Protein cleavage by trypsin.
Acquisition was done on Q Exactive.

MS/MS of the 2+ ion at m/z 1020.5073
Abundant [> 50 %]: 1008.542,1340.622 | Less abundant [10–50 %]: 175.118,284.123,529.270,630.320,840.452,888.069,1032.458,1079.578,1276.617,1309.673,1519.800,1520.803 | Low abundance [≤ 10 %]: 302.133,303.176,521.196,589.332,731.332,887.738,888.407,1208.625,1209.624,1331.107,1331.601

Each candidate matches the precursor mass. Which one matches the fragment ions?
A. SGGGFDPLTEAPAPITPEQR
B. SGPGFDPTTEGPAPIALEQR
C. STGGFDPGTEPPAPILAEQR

Best fit: A
Ion matches (b and y): 13 for A, 2 for B and 2 for C.

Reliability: 99%
Annotation: 175.118 -> y1 | 284.123 -> TEA-H2O internal | 302.133 -> TEA internal | 303.176 -> y2 | 521.196 -> b6 | 529.270 -> y4 | 630.320 -> y5 | 731.332 -> b8 | 840.452 -> y7 | 1008.542 -> y9 | 1032.458 -> b11 | 1079.578 -> y10 | 1208.625 -> y11 | 1209.624 -> y11 isotope | 1309.673 -> y12 | 1519.800 -> y14 | 1520.803 -> y14 isotope